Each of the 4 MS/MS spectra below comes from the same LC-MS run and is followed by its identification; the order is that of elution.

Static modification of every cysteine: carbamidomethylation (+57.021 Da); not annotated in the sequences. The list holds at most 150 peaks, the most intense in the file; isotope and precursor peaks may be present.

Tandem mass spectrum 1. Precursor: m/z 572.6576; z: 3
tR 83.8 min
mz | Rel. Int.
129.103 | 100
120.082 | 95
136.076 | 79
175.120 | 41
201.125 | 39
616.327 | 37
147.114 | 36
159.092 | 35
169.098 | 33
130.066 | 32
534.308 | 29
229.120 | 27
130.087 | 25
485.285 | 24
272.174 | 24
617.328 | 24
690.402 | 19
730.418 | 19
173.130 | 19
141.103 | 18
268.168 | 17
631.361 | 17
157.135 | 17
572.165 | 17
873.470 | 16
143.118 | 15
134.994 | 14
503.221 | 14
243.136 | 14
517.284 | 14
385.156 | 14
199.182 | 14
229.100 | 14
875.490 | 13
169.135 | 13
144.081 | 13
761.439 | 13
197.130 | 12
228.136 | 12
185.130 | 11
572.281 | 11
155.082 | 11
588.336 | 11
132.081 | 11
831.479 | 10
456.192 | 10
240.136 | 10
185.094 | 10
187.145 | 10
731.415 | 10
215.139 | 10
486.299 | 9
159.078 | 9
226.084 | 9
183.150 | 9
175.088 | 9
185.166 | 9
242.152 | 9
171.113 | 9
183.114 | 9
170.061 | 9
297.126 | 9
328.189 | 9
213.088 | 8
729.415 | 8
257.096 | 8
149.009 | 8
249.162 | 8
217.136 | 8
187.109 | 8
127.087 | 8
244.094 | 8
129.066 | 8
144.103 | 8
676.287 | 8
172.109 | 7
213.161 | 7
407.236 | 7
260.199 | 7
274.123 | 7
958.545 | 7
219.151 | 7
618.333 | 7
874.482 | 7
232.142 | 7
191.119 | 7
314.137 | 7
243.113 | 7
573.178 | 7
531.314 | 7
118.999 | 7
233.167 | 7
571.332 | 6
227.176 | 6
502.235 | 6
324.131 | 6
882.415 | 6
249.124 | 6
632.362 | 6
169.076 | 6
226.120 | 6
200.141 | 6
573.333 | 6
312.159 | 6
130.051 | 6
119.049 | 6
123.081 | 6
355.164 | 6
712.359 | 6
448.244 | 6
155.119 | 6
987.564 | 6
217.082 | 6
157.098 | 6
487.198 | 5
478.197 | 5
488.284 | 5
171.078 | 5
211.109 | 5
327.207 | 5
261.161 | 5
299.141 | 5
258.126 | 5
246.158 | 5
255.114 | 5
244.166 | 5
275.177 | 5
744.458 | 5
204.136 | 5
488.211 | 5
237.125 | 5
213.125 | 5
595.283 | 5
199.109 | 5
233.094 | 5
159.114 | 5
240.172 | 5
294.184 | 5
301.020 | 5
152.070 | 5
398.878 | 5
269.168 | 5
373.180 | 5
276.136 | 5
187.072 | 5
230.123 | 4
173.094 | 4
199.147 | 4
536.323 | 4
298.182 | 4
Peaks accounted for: 147.114 is y1 +K, 260.199 is y2 +L, 488.284 is y4 +NN, 730.418 is y6 +LE, 987.564 is y9 +SGI, 485.285 is b4, 616.327 is b5 +M, 729.415 is b6 +L, 873.470 is b8 +SG, 129.103 is y1-H2O, 130.087 is y1-NH3, 127.087 is b2-NH3++, 588.336 is a5, 617.328 is b5 isotope, 618.333 is b5 2nd isotope, 731.415 is y6 isotope
Hits:
* RLTNMLSGILENNLK, probability 0.90
Mass error: +6.4 ppm; Share of listed intensity explained: 19%; Cleavages seen: 8 of 14

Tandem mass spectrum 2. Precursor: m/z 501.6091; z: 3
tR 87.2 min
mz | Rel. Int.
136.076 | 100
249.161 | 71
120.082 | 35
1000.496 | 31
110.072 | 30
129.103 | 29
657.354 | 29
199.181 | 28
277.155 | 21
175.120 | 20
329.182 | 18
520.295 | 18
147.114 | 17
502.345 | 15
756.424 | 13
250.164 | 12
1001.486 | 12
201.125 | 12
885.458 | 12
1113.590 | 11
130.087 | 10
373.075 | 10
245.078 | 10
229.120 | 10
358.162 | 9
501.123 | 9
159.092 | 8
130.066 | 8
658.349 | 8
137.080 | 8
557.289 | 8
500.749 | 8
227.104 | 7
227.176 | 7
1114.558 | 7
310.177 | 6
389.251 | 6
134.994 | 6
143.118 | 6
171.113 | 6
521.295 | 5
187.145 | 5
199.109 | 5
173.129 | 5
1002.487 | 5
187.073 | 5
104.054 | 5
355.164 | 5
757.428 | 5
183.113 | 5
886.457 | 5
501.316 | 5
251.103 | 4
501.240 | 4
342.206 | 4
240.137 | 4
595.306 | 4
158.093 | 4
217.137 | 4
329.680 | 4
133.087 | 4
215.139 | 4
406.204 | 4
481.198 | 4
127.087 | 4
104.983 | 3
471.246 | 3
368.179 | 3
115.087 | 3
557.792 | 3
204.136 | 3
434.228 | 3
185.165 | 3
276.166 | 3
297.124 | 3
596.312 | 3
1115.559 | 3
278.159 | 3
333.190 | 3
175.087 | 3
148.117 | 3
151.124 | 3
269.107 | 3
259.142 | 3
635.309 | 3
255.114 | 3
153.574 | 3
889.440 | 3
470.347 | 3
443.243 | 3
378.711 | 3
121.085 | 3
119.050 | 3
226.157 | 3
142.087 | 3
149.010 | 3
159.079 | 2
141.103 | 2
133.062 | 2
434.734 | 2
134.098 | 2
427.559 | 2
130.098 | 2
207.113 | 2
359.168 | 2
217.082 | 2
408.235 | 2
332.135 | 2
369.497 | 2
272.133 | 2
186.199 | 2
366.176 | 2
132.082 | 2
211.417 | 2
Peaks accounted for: 175.120 is y1 +R, 276.166 is y2 +T, 389.251 is y3 +L, 520.295 is y4 +M, 657.354 is y5 +H, 329.182 is y5++, 756.424 is y6 +V, 378.711 is y6++, 885.458 is y7 +E, 443.243 is y7++, 1000.496 is y8 +D, 1113.590 is y9 +I, 557.289 is y9++, 277.155 is b2 +IY, 1114.558 is b9, 158.093 is y1-NH3, 434.228 is y7-H2O++, 259.142 is b2-H2O, 249.161 is a2, 187.145 is internal LT-CO, 199.181 is internal II-CO, 201.125 is internal ID-CO, 215.139 is internal LT, 217.082 is internal DE-CO, 227.176 is internal II, 229.120 is internal ID, 245.078 is internal DE, 269.107 is internal HM, 342.206 is internal IID, 358.162 is internal IDE, 366.176 is internal EVH, 368.179 is internal VHM, 471.246 is internal IIDE, 104.054 is immonium M, 110.072 is immonium H, 136.076 is immonium Y, 137.080 is immonium Y isotope, 250.164 is a2 isotope, 278.159 is b2 isotope, 329.680 is y5++ isotope, 359.168 is internal IDE isotope, 434.734 is y7-H2O++ isotope, 521.295 is y4 isotope, 557.792 is y9++ isotope, 757.428 is y6 isotope, 886.457 is y7 isotope, 1115.559 is b9 isotope
Hits:
* IYIIDEVHMLTR, probability 0.99
Mass error: +6.1 ppm; Share of listed intensity explained: 61%; Cleavages seen: 10 of 11

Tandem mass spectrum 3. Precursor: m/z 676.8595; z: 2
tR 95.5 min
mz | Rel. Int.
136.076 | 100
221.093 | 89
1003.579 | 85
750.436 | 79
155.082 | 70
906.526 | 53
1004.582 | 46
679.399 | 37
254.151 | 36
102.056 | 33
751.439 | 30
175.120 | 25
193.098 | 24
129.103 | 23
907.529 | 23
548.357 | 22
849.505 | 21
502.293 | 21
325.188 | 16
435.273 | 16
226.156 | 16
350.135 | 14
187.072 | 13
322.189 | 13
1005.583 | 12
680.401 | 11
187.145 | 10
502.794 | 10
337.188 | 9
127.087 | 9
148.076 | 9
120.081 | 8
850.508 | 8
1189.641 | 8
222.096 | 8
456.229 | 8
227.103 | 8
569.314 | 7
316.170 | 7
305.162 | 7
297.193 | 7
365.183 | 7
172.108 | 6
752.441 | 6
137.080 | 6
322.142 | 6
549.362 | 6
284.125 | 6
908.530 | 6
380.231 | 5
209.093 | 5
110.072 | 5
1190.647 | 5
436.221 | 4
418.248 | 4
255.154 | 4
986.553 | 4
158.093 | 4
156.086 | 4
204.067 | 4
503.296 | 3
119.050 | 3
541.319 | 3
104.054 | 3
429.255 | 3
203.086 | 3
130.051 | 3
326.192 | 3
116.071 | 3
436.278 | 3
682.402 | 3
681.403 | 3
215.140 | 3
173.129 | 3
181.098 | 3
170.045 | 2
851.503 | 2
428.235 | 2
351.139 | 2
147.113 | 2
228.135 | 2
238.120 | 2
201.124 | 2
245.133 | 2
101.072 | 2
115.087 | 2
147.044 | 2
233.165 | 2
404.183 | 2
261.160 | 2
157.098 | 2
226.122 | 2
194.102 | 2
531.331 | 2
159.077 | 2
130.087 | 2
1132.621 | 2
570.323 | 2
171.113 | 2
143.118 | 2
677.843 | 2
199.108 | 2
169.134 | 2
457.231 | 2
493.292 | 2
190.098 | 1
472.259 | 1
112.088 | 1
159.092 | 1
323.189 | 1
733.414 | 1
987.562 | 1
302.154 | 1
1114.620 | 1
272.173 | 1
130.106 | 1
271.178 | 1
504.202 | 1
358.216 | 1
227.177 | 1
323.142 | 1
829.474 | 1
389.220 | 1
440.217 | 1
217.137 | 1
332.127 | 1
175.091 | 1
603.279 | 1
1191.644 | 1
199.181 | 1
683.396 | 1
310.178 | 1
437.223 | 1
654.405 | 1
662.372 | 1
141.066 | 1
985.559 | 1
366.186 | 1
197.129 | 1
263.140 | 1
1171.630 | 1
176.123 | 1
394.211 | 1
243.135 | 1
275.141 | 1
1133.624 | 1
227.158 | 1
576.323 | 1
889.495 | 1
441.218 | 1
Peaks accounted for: 175.120 is y1 +R, 322.189 is y2 +F, 435.273 is y3 +L, 548.357 is y4 +L, 679.399 is y5 +M, 750.436 is y6 +A, 849.505 is y7 +V, 906.526 is y8 +G, 1003.579 is y9 +P, 502.293 is y9++, 1132.621 is y10 +E, 1189.641 is y11 +G, 221.093 is b2 +YG, 350.135 is b3 +E, 603.279 is b6 +PGV, 158.093 is y1-NH3, 305.162 is y2-NH3, 418.248 is y3-NH3, 531.331 is y4-NH3, 662.372 is y5-NH3, 733.414 is y6-NH3, 889.495 is y8-NH3, 986.553 is y9-NH3, 1114.620 is y10-H2O, 1171.630 is y11-H2O, 332.127 is b3-H2O, 193.098 is a2, 322.142 is a3, 127.087 is internal PG-CO, 129.103 is internal GV-CO, 143.118 is internal VA-CO, 155.082 is internal PG, 157.098 is internal GV, 159.077 is internal GE-CO, 171.113 is internal VA, 175.091 is internal AM-CO, 187.072 is internal GE, 199.108 is internal EP-CO, 199.181 is internal LL-CO, 203.086 is internal AM, 209.093 is internal EP-H2O, 217.137 is internal ML-CO, 227.103 is internal EP, 227.177 is internal LL, 228.135 is internal GVA, 233.165 is internal LF-CO, 245.133 is internal ML, 254.151 is internal PGV, 261.160 is internal LF, 284.125 is internal GEP, 302.154 is internal VAM, 316.170 is internal AML, 325.188 is internal PGVA, 358.216 is internal MLL, 429.255 is internal AMLL, 456.229 is internal PGVAM, 569.314 is internal PGVAML, 102.056 is immonium E, 104.054 is immonium M, 112.088 is immonium R-NH3, 120.081 is immonium F, 136.076 is immonium Y, 130.106 is internal GV-CO isotope, 137.080 is immonium Y isotope, 156.086 is internal PG isotope, 176.123 is y1 isotope, 194.102 is a2 isotope, 222.096 is b2 isotope, 255.154 is internal PGV isotope, 323.142 is a3 isotope, 326.192 is internal PGVA isotope, 351.139 is b3 isotope, 436.278 is y3 isotope, 457.231 is internal PGVAM isotope, 502.794 is y9++ isotope, 503.296 is y9++ 2nd isotope, 549.362 is y4 isotope, 570.323 is internal PGVAML isotope, 680.401 is y5 isotope, 681.403 is y5 2nd isotope, 751.439 is y6 isotope, 752.441 is y6 2nd isotope, 850.508 is y7 isotope, 907.529 is y8 isotope, 908.530 is y8 2nd isotope, 987.562 is y9-NH3 isotope, 1004.582 is y9 isotope, 1005.583 is y9 2nd isotope, 1133.624 is y10 isotope, 1190.647 is y11 isotope, 1191.644 is y11 2nd isotope
Hits:
* YGEPGVAMLLFR, probability 0.99
Mass error: +6.4 ppm; Share of listed intensity explained: 87%; Cleavages seen: 11 of 11

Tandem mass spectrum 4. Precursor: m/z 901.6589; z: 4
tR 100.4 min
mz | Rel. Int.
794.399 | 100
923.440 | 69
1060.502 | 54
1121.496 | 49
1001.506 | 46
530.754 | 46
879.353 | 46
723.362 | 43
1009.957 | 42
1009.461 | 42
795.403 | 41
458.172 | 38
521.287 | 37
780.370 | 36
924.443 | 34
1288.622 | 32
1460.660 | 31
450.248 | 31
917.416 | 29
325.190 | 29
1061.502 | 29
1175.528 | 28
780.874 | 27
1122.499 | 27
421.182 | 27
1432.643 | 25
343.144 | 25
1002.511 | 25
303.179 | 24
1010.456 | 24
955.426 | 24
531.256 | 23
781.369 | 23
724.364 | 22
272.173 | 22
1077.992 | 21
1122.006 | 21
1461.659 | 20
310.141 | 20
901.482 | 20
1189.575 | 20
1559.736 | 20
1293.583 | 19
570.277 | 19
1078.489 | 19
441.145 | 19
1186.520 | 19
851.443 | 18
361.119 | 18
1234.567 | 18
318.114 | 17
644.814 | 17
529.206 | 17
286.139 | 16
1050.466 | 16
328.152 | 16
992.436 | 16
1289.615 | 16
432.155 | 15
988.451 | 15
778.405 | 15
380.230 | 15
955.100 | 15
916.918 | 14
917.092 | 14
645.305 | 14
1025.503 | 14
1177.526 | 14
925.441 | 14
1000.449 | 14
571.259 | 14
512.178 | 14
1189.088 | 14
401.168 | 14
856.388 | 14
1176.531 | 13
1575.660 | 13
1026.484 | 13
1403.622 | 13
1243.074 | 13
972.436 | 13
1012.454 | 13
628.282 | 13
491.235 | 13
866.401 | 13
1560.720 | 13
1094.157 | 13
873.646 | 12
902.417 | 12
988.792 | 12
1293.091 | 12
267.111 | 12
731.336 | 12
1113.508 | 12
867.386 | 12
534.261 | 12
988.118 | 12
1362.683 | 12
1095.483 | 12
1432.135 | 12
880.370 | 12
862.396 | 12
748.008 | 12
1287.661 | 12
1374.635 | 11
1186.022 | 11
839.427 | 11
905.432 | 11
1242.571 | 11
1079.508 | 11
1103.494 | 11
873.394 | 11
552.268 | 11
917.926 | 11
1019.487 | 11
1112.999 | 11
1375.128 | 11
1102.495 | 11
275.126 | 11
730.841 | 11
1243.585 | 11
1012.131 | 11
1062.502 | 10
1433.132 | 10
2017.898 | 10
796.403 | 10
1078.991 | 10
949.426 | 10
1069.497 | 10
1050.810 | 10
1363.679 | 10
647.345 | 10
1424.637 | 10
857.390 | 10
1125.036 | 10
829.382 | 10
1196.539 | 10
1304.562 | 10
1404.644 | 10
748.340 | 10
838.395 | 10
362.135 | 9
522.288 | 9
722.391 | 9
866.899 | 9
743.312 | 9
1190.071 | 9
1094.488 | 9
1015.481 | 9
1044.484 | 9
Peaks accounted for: 303.179 is y3 +AGR, 450.248 is y4 +F, 521.287 is y5 +A, 723.362 is y6 +W(ox), 794.399 is y7 +A, 923.440 is y8 +E, 1060.502 is y9 +H, 530.754 is y9++, 1175.528 is y10 +D, 1288.622 is y11 +L, 644.814 is y11++, 1403.622 is y12 +D, 1460.660 is y13 +G, 730.841 is y13++, 1559.736 is y14 +V, 780.370 is y14++, 866.401 is y16++ +GD, 916.918 is y17++ +T, 2017.898 is y19 +GQ, 1009.461 is y19++, 1077.992 is y20++ +H, 1121.496 is y21++ +S, 748.008 is y21+++, 1186.022 is y22++ +E, 1242.571 is y23++ +L, 1293.091 is y24++ +T, 862.396 is y24+++, 1374.635 is y25++ +Y, 1432.135 is y26++ +D, 955.100 is y26+++, 988.118 is y27+++ +V, 873.394 is y32++++, 325.190 is b3 +LPN, 571.259 is b5 +MD, 856.388 is b8 +AVD, 905.432 is y8-H2O, 972.436 is y18-NH3++, 1000.449 is y19-H2O++, 1112.999 is y21-NH3++, 1177.526 is y22-NH3++, 1102.495 is b10-H2O, 1103.494 is b10-NH3, 1432.643 is b13-NH3, 267.111 is internal HE, 286.139 is internal DAV, 318.114 is internal MDA, 343.144 is internal PNM, 361.119 is internal NMD, 401.168 is internal DAVD, 432.155 is internal NMDA, 458.172 is internal PNMD, 628.282 is internal PNMDAV, 522.288 is y5 isotope, 531.256 is y9++ isotope, 724.364 is y6 isotope, 731.336 is y13++ isotope, 748.340 is y21+++ isotope, 780.874 is y14++ isotope, 781.369 is y14++ 2nd isotope, 795.403 is y7 isotope, 796.403 is y7 2nd isotope, 857.390 is b8 isotope, 866.899 is y16++ isotope, 873.646 is y32++++ isotope, 917.416 is y17++ isotope, 917.926 is y17++ 2nd isotope, 924.443 is y8 isotope, 925.441 is y8 2nd isotope, 955.426 is y26+++ isotope, 988.451 is y27+++ isotope, 988.792 is y27+++ 2nd isotope, 1009.957 is y19++ isotope, 1010.456 is y19++ 2nd isotope, 1061.502 is y9 isotope, 1062.502 is y9 2nd isotope, 1078.489 is y20++ isotope, 1078.991 is y20++ 2nd isotope, 1113.508 is y21-NH3++ isotope, 1122.006 is y21++ isotope, 1122.499 is y21++ 2nd isotope, 1176.531 is y10 isotope, 1186.520 is y22++ isotope, 1243.074 is y23++ isotope, 1243.585 is y23++ 2nd isotope, 1289.615 is y11 isotope, 1293.583 is y24++ isotope, 1375.128 is y25++ isotope, 1461.659 is y13 isotope
Hits:
* LPNMDAVDYTLESHGQTGDVGDLDHEAW(ox)AFAGR, probability 0.98
Mass error: +1.6 ppm; Share of listed intensity explained: 68%; Cleavages seen: 26 of 32

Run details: The study covers Candidatus Kuenenia stuttgartensis and Candidatus Brocadia sapporoensis. Sample conditions: material: enrichment culture biomass. Peptides were produced with trypsin as the protease. Acquisition: HCD on Q Exactive.